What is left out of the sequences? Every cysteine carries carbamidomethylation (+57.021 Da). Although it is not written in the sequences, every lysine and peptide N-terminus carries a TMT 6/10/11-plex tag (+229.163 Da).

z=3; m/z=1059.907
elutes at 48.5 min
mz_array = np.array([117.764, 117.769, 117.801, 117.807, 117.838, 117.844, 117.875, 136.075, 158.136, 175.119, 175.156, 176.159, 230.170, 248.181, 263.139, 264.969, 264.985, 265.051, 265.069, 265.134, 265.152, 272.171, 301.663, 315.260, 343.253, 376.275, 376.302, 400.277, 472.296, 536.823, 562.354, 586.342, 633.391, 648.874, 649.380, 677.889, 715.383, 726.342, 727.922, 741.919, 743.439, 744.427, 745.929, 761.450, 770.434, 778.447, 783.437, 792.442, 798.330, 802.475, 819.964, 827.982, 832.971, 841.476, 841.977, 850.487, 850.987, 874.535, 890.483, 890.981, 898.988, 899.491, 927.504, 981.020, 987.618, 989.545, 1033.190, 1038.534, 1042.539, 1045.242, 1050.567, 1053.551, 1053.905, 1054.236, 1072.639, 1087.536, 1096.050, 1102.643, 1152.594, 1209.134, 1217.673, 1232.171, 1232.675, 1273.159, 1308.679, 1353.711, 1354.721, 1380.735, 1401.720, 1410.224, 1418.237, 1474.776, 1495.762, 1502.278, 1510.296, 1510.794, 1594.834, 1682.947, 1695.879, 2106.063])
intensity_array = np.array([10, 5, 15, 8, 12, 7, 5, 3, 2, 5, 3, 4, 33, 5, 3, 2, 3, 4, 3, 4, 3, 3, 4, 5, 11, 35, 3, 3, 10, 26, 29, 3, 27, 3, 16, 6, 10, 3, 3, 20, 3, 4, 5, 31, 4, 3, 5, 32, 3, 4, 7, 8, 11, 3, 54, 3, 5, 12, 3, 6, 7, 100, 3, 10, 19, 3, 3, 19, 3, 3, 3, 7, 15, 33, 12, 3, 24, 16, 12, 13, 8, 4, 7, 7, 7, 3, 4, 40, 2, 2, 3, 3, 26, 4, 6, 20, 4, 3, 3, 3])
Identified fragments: [(136.075, "imm. Y"), (230.170, "cleaved tag"), (315.260, "a1+"), (343.253, "b1+"), (376.275, "y1+"), (472.296, "b2+"), (536.823, "b5++"), (562.354, "y2+"), (586.342, "b3+"), (633.391, "y3+"), (649.380, "b7++"), (677.889, "b8++"), (715.383, "b4+"), (741.919, "b9++"), (743.439, "y4-H2O+"), (744.427, "y4-NH3+"), (761.450, "y4+"), (783.437, "b10-H2O++"), (792.442, "b10++"), (832.971, "b11-H2O++"), (841.977, "b11++"), (874.535, "y5+"), (890.483, "b12-H2O++"), (890.981, "b12-NH3++"), (899.491, "b12++"), (981.020, "b13++"), (987.618, "y6+"), (1038.534, "b14++"), (1053.905, "prec-H2O+++"), (1054.236, "prec-NH3+++"), (1072.639, "b5+"), (1087.536, "b15-NH3++"), (1096.050, "b15++"), (1102.643, "y7+"), (1152.594, "b16++"), (1209.134, "b17++"), (1217.673, "y8+"), (1232.171, "y17++"), (1232.675, "y17++ M+1"), (1273.159, "b18++"), (1308.679, "b19++"), (1353.711, "y19++"), (1380.735, "y9+"), (1401.720, "b20++"), (1418.237, "y20++"), (1495.762, "y10+"), (1594.834, "y11+"), (1682.947, "b11+"), (1695.879, "y12+"), (2106.063, "y16+")]
Possible peptides:
- LENEKPQGQTVN[Deamidated]YDDLIQAWK, probability 99%
Modifications: deamidation on N12
Theoretical neutral mass: 3176.6962 Da
Explained intensity: 77%
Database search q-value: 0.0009
Neutral mass: 3176.699 Da

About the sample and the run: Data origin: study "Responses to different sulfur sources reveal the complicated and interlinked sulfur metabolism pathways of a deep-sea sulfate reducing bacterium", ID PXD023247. The sample was taken from Oceanidesulfovibrio marinus. The protease here was trypsin. Run on Q Exactive Plus, fragmented with HCD.